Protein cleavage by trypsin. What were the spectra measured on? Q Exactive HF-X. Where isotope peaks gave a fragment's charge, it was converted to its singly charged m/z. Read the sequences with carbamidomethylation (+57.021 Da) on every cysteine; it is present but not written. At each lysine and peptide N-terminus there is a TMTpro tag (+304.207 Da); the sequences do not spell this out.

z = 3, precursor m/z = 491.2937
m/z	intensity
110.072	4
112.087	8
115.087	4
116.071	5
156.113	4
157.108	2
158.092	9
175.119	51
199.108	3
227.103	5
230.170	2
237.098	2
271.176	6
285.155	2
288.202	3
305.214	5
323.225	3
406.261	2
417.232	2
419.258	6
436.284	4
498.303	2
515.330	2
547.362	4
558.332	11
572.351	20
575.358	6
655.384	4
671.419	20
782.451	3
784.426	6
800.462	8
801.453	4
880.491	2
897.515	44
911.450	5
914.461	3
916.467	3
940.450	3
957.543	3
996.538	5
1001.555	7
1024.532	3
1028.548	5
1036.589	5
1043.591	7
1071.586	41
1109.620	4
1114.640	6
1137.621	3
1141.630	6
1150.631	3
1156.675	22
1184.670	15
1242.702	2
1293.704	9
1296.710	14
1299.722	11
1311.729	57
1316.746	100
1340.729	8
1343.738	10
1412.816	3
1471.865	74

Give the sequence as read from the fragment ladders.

Precursor neutral mass is 1470.859 Da (m/z 491.2937, charge state 3+).

y ions read from the C-terminal end; the starting point is water plus a proton (19.018):
y1 175.119: +156.101 = R
y2 288.202: +113.083 = L/I
y4 515.330: +227.128 = a gap that may be A + R, or L/I + N, or Q + V (this step gives no order)
y5 572.351: +57.021 = G
y6 671.419: +99.068 = V
y7 800.462: +129.043 = E
y8 897.515: +97.053 = P
Last y ion to MH+: 574.35 = a gap that may be N + R, after taking off the terminal +304.21 (this step gives no order)

Take a proton (1.007) as the start and read the b series from the N-terminus:
b1 419.258: +418.251 = N with the terminal +304.21
b2 575.358: +156.100 = R
b4 801.453: +226.095 = a gap that may be E + P (this step gives no order)
b(n) 957.543: +156.090 = a gap that may be R, or G + V (this step gives no order)
b(n) 1071.586: +114.043 = N
b(n) 1184.670: +113.084 = L/I
Spacing between the final b ion and MH+ minus water: 269.19 = a gap that may be L/I + R (this step gives no order)

The peptide NRPEVGNLLR is the match, with a theoretical mass of 1470.859 Da. The ladders do not distinguish L from I.

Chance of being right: 99%
Fragment annotation: immonium R-NH3 (112.087) | y1-H2O (157.108) | y1-NH3 (158.092) | y1 (175.119) | y2-NH3 (271.176) | internal GNL (285.155) | y2 (288.202) | cleaved tag (305.214) | b1 (419.258) | y4-NH3 (498.303) | y4 (515.330) | a2 (547.362) | b2-NH3 (558.332) | y5 (572.351) | b2 (575.358) | b3-NH3 (655.384) | y6 (671.419) | y7-H2O (782.451) | b4-NH3 (784.426) | y7 (800.462) | b4 (801.453) | y8-NH3 (880.491) | y8 (897.515) | b6 (957.543) | y9-NH3 (1036.589) | a7 (1043.591) | b7 (1071.586) | a8 (1156.675) | b8 (1184.670) | p (1471.865)